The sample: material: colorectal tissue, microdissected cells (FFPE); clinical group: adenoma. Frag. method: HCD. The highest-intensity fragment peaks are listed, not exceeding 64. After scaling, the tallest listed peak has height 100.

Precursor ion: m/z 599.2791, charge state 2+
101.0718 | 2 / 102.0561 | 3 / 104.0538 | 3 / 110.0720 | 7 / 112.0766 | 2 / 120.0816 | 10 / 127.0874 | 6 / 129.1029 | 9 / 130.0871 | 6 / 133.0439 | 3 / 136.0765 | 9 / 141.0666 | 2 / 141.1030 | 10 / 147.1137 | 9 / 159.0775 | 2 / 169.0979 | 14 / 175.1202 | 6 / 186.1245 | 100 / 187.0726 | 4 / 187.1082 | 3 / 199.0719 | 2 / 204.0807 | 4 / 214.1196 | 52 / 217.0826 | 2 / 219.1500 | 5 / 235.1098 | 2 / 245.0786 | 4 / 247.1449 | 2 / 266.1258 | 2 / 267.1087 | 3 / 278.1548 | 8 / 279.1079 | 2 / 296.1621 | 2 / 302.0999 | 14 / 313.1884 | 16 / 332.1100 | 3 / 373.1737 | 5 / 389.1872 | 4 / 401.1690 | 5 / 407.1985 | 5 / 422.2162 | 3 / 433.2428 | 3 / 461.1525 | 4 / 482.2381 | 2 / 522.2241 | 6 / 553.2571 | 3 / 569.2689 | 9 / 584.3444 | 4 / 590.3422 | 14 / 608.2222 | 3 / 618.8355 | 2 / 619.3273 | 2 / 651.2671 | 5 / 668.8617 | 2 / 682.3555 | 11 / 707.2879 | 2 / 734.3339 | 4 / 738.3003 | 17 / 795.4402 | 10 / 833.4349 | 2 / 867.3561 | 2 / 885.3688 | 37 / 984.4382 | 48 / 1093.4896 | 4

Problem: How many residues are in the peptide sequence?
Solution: 10 residues.

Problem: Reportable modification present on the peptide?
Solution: No reportable modification.

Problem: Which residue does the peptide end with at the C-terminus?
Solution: Residue: lysine (K).

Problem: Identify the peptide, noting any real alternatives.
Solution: NVVFSEDEMK, 99%

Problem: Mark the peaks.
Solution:
- 102.06: immonium E
- 104.05: immonium M
- 120.08: immonium F
- 129.10: y1-H2O
- 130.09: y1-NH3
- 147.11: y1
- 186.12: a2
- 199.07: SE-H2O internal
- 214.12: b2
- 217.08: SE internal
- 219.15: VF-CO internal
- 235.11: FS internal
- 245.08: ED internal
- 247.14: VF internal
- 278.15: y2
- 296.16: b3-NH3
- 313.19: b3
- 332.11: SED internal
- 389.19: y3-H2O
- 407.20: y3
- 433.24: VVFS internal
- 461.15: SEDE internal
- 522.22: y4
- 651.27: y5
- 738.30: y6
- 867.36: y7-H2O
- 885.37: y7
- 984.44: y8

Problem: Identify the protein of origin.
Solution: Carbamoyl-phosphate synthase [ammonia], mitochondrial (CPS1, P31327), residues 1140 to 1149.

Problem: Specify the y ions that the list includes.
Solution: y1, y2, y3, y4, y5, y6, y7 and y8.